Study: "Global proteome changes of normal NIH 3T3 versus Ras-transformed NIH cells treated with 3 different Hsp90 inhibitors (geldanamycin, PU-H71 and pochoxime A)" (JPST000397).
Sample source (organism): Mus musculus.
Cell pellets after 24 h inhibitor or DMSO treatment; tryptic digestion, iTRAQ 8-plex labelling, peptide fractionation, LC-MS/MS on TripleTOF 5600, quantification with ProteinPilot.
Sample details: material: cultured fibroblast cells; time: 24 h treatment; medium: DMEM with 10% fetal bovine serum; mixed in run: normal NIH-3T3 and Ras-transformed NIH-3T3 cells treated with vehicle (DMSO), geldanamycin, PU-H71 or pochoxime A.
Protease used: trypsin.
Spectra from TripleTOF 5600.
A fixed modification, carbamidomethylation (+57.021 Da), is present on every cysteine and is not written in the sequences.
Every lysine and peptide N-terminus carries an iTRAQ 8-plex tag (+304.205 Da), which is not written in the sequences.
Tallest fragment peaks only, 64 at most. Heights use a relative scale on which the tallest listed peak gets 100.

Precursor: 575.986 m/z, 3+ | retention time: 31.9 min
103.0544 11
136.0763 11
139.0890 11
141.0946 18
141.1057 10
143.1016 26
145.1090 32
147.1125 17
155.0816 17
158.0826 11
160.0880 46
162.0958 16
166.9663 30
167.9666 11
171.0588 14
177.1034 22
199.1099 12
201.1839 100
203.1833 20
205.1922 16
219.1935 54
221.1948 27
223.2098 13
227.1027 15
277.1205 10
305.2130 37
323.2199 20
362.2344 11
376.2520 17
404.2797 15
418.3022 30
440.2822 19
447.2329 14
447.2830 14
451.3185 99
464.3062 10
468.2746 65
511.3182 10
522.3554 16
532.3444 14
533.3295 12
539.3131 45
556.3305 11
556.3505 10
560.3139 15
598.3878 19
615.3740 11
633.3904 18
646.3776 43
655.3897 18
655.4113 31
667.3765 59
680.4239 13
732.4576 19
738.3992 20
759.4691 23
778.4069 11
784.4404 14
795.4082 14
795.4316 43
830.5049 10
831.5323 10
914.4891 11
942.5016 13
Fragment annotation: imm. Y 136.0763 | tag ion 305.2130 | a1 440.2822 | y1 451.3185 | b1 468.2746 | a2 511.3182 | b2 539.3131 | y2 598.3878 | y3 655.4113 | b3 667.3765 | b4 738.3992 | b5-NH3 778.4069 | y4 784.4404 | b5 795.4316 | y5-NH3 914.4891 | b6 942.5016
Rank 1: YAQAGFEGFK, 99%
Mods: only the fixed ones
Chemical formula: C67[13C]14H120N18[15N]2O21
Calculated mass: 1724.9347 Da
Intensity explained: 35%
Bonds covered: 9 of 9
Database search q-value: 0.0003
Source protein: U5 small nuclear ribonucleoprotein 200 kDa helicase (Snrnp200, Q6P4T2)
Protein positions: 470-479
Taxon: Mus musculus
Neutral mass: 1724.936 Da
Residues whose order the peaks leave open: none